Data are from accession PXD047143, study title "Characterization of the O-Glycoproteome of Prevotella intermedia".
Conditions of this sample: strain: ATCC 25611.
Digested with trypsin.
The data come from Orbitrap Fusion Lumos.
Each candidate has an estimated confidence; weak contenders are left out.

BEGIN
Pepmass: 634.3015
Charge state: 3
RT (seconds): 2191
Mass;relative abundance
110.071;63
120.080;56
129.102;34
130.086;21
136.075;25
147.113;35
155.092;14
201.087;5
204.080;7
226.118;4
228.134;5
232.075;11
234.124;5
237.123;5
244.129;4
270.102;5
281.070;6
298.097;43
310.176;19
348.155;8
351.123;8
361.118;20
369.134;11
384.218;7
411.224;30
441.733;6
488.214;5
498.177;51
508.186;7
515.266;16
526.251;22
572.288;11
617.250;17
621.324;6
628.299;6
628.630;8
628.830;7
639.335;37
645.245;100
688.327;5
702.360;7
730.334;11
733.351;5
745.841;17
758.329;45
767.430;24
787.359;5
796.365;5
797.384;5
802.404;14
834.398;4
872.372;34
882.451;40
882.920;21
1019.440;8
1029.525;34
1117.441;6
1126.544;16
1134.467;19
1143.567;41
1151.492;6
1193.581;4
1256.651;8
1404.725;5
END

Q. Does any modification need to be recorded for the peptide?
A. Yes. Modification(s): carbamidomethylation on C2.

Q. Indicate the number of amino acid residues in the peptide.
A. A total of 15 residues.

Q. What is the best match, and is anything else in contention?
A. HC(cam)AEFLNFDKLDTYK [99%]

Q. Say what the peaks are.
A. 110.07 is Imm-H; 120.08 is Imm-F; 129.10 is y1-18; 130.09 is y1-17; 136.08 is Imm-Y; 147.11 is y1; 201.09 is AE internal; 204.08 is C(cam)A-28 internal; 228.13 is LN internal; 232.08 is C(cam)A internal; 244.13 is DK internal; 270.10 is a2; 298.10 is b2; 310.18 is y2; 348.16 is AEF internal; 351.12 is b3-18; 361.12 is C(cam)AE internal; 369.13 is b3; 384.22 is y6^2+; 411.22 is y3; 441.73 is y7^2+; 498.18 is b4; 508.19 is C(cam)AEF internal; 515.27 is y8^2+; 526.25 is y4; 572.29 is y9^2+; 617.25 is a5; 621.32 is y5-18; 628.30 is p-18^3+; 628.63 is p-17^3+; 628.83 is y10^2+; 639.34 is y5; 645.25 is b5; 688.33 is b11^2+; 702.36 is y11^2+; 730.33 is a6; 745.84 is b12^2+; 758.33 is b6; 767.43 is y6; 787.36 is b13-18^2+; 796.37 is b13^2+; 802.40 is y13^2+; 872.37 is b7; 882.45 is y7; 1019.44 is b8; 1029.53 is y8; 1117.44 is b9-17; 1126.54 is y9-17; 1134.47 is b9; 1143.57 is y9; 1256.65 is y10

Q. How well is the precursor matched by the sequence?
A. The calculated m/z is 634.3015, so the error is +0.1 ppm.

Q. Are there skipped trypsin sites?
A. 1, located after K10.

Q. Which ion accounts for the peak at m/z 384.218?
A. The peak at m/z 384.218 is y6^2+: the last 6 residues (KLDTYK), charge 2+.

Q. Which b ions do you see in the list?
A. b2, b3, b4, b5, b6, b7, b8, b9, b11, b12 and b13.